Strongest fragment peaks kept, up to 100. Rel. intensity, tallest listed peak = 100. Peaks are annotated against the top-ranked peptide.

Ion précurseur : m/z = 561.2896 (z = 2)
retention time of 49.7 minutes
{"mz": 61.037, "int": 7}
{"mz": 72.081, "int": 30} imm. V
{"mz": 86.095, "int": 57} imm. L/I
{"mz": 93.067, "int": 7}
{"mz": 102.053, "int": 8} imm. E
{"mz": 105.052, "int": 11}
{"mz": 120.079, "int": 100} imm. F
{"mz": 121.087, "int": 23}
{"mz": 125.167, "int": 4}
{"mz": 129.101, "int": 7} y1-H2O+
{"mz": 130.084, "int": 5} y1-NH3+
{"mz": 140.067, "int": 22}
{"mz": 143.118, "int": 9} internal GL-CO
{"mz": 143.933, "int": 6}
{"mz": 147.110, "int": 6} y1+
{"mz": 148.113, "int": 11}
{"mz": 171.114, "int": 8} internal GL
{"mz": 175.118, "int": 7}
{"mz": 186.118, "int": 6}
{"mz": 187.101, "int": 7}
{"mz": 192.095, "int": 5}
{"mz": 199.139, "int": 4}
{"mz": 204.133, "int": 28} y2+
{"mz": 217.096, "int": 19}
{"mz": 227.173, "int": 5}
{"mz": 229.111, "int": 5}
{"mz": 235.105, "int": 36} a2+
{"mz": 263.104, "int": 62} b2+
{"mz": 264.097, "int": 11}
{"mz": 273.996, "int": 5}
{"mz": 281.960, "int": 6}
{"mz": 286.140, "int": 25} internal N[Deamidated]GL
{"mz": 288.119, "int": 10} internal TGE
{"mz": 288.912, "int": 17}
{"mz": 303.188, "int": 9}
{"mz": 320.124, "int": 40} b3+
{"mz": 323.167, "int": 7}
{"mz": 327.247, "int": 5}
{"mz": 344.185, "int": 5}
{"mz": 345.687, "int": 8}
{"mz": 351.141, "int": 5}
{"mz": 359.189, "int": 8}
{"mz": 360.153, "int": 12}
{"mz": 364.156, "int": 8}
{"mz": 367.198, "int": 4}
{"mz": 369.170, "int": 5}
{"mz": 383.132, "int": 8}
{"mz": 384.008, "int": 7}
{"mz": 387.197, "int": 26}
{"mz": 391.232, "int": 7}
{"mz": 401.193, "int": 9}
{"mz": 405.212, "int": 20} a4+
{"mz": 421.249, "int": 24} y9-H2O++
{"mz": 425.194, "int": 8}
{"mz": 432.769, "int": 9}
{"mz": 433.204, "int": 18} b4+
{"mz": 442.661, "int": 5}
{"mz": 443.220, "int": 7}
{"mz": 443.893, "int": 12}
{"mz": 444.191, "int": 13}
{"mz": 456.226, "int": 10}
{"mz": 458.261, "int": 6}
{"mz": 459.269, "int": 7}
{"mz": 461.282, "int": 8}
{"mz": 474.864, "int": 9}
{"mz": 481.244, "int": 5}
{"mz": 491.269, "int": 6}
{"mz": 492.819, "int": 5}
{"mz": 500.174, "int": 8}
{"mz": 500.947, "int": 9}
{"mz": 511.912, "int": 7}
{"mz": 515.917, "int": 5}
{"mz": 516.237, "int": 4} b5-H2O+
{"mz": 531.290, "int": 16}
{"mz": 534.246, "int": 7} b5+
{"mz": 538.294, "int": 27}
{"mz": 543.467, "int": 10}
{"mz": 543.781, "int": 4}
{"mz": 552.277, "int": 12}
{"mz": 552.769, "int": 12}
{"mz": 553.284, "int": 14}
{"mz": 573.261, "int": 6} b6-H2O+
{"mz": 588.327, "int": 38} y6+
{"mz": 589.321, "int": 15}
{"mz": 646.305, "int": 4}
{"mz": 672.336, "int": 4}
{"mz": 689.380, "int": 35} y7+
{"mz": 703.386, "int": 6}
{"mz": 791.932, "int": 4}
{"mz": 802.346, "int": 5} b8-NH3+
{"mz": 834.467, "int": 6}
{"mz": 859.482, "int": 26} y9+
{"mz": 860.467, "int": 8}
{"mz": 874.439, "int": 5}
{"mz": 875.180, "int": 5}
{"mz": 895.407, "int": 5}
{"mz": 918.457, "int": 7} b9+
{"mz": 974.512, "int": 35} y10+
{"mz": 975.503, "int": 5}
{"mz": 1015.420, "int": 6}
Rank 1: FN[Deamidated]GLTGEVVGK (90%)
Modified residues: deamidation on N2
Molecular formula: C50H80N12O17
Calculated mass: 1120.5764 Da
Mass error: -10.5 ppm
Bonds covered: 7 of 10
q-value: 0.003
From protein: Large ribosomal subunit protein eL21 (rpl21R, I3R877)
Residues: 57-67
Organism: Haloferax mediterranei
Measured neutral mass: 1120.565 Da
Order taken from the database: G6-V9

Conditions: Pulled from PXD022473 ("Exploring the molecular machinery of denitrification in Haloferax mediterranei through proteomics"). Source species: Haloferax mediterranei ATCC 33500. Recorded for this sample: strain: R-4 (ATCC 33500); material: membrane fraction (detergent micelles); genotype: wild type; treatment: anaerobic with 50 mM nitrate (denitrifying); time: 6 days anaerobic incubation; medium: 20% salt water with 0.5% yeast extract; extract: Triton X-100 solubilised membrane proteins; method: reversed-phase peptide LC, positive ESI QTOF, Auto MS/MS. The proteins were cleaved with trypsin. For these spectra the fragmentation method was CID.